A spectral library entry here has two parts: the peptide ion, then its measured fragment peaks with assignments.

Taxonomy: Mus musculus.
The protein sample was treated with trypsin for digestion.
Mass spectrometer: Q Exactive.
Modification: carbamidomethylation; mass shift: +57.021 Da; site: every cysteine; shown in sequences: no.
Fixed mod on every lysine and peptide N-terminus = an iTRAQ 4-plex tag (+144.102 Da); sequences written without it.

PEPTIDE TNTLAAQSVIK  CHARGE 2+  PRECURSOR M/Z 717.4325
{110.071, 13}  {136.076, 16}  {145.109, 35} [intact tag]
{163.119, 10}  {175.119, 27}  {199.108, 10}
{218.161, 12} [a1]  {228.182, 8}  {246.157, 13} [b1]
{258.193, 8}  {262.151, 9}  {274.153, 9}
{291.214, 100} [y1]  {360.199, 10} [b2]  {387.235, 10}
{404.298, 51} [y2]  {412.267, 13}  {417.221, 9}
{430.278, 14}  {443.237, 33} [b3-H2O]  {458.273, 14}
{461.247, 18} [b3]  {477.294, 17}  {503.368, 12} [y3]
{527.294, 12}  {530.304, 8}  {545.303, 8}
{546.338, 7} [a4]  {556.319, 8} [b4-H2O]  {561.318, 13}
{565.257, 12}  {574.332, 18} [b4]  {590.400, 15} [y4]
{598.331, 9}  {645.369, 25} [b5]  {680.335, 8}
{755.413, 8}  {789.496, 13} [y6]  {860.533, 16} [y7]
{881.359, 15}
Probability correct: 99%

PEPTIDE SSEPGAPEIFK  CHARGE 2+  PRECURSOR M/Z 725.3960
{110.071, 10}  {120.081, 7} [Imm-F]  {145.108, 37} [intact tag]
{163.118, 11}  {175.119, 18}  {204.146, 14} [a1]
{226.118, 17} [int(PGA)]  {227.103, 29} [int(EP)]  {228.182, 7}
{232.141, 29} [b1]  {258.193, 8}  {291.215, 74} [y1]
{319.173, 23} [b2]  {340.186, 16} [int(PEI)]  {418.204, 8}
{420.221, 47} [a3]  {430.205, 14} [b3-H2O]  {438.283, 88} [y2]
{445.288, 7}  {448.216, 94} [b3]  {452.213, 16} [int(PGAPE)]
{537.304, 8}  {545.270, 7} [b4]  {551.367, 38} [y3]
{565.300, 9} [int(PGAPEI)]  {602.291, 30} [b5]  {645.331, 15} [a6]
{673.327, 30} [b6]  {680.410, 9} [y4]  {716.404, 6}
{722.433, 7}  {777.463, 100} [y5]  {848.502, 16} [y6]
{899.419, 9} [b8]  {905.521, 17} [y7]  {1002.573, 70} [y8]
{1063.600, 11}  {1176.647, 17}  {1191.657, 15}
{1304.742, 46}
Probability correct: 99%

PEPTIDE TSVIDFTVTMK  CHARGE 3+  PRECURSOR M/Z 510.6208
{110.071, 10}  {120.081, 22} [Imm-F]  {133.043, 5}
{136.076, 7}  {145.108, 15} [intact tag]  {175.119, 8}
{226.118, 4}  {244.177, 4}  {251.122, 7}
{265.119, 6}  {291.215, 42} [y1]  {303.134, 6}
{307.663, 8}  {315.233, 7}  {333.188, 5} [b2]
{336.754, 6}  {371.745, 19}  {372.746, 100}
{388.231, 6}  {402.203, 4}  {416.227, 4}
{422.255, 11} [y2]  {430.241, 16}  {430.278, 6}
{432.257, 12} [b3]  {432.284, 11}  {438.222, 5}
{446.280, 13}  {451.245, 5}  {501.315, 6}
{517.275, 5}  {523.303, 18} [y3]  {529.232, 5}
{531.245, 7}  {543.364, 6}  {545.341, 7} [b4]
{600.384, 11}  {660.368, 21} [b5]  {744.487, 5}
{797.341, 8}
Probability correct: 99%

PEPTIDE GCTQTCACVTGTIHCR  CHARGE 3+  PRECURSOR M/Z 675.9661
{110.071, 29} [Imm-H]  {133.043, 59} [Imm-C(cam)]  {145.109, 71} [intact tag]
{175.119, 46} [y1]  {232.111, 18}  {291.215, 84}
{298.097, 20} [int(HC)]  {335.149, 26} [y2]  {337.656, 23}
{348.236, 19}  {362.162, 20} [b2]  {372.165, 27}
{385.282, 22}  {386.265, 36}  {400.267, 40}
{404.298, 20}  {445.198, 20} [b3-H2O]  {455.182, 29} [y3-NH3]
{463.208, 28} [b3]  {471.305, 27}  {472.209, 38} [y3]
{480.235, 26}  {515.343, 66}  {534.316, 20}
{545.268, 20}  {585.294, 17} [y4]  {591.268, 61} [b4]
{593.302, 47}  {619.390, 17}  {674.305, 39} [b5-H2O]
{692.316, 29} [b5]  {708.330, 18}  {743.366, 55} [y6]
{761.338, 25}  {844.409, 100} [y7]  {852.347, 29} [b6]
{923.383, 23} [b7]  {943.477, 26} [y8]  {992.407, 22}
{1103.508, 21} [y9]
Probability correct: 99%

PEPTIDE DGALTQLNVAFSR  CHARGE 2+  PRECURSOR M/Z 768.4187
{120.081, 7} [Imm-F]  {146.096, 16}  {175.119, 27} [y1]
{188.151, 16}  {230.113, 8} [int(TQ)]  {245.124, 9} [y2-NH3]
{245.165, 27}  {260.136, 25} [b1]  {262.151, 8} [y2]
{273.160, 8}  {291.215, 11}  {317.158, 14} [b2]
{348.236, 22}  {360.200, 49} [a3]  {388.195, 100} [b3]
{392.192, 8} [y3-NH3]  {409.219, 8} [y3]  {461.321, 10}
{473.284, 17} [a4]  {480.256, 16} [y4]  {501.279, 34} [b4]
{579.325, 9} [y5]  {584.315, 18} [b5-H2O]  {602.327, 8} [b5]
{671.457, 6}  {676.342, 6} [y6-NH3]  {693.368, 19} [y6]
{712.375, 7} [b6-H2O]  {730.386, 20} [b6]  {806.452, 24} [y7]
{843.470, 8} [b7]  {917.484, 8} [y8-NH3]  {934.511, 25} [y8]
{957.513, 12} [b8]  {991.533, 6}  {1035.558, 54} [y9]
{1148.642, 26} [y10]  {1219.679, 6} [y11]  {1276.701, 33} [y12]
{1391.727, 37}
Probability correct: 99%

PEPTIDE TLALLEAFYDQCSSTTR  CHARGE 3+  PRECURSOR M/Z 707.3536
{102.055, 8} [Imm-E]  {120.081, 67} [Imm-F]  {136.076, 52} [Imm-Y]
{175.119, 17} [y1]  {191.118, 5}  {243.134, 6} [int(LE)]
{244.093, 5} [int(DQ)]  {246.156, 7} [b1]  {276.166, 7} [y2]
{283.144, 9}  {291.215, 14}  {359.241, 14} [b2]
{377.214, 7} [y3]  {390.283, 6}  {402.282, 7} [a3]
{430.278, 76} [b3]  {430.313, 5}  {440.299, 6}
{458.310, 21}  {464.246, 13} [y4]  {496.268, 6}
{515.367, 13} [a4]  {537.352, 10}  {543.362, 100} [b4]
{551.278, 31} [y5]  {624.384, 8}  {656.447, 45} [b5]
{711.309, 31} [y6]  {715.393, 9}  {753.427, 10}
{785.489, 57} [b6]  {814.462, 8}  {821.357, 5} [y7-H2O]
{822.342, 21} [y7-NH3]  {839.368, 40} [y7]  {856.526, 38} [b7]
{923.532, 5}  {954.394, 50} [y8]  {1117.458, 32} [y9]
{1264.525, 9} [y10]
Probability correct: 99%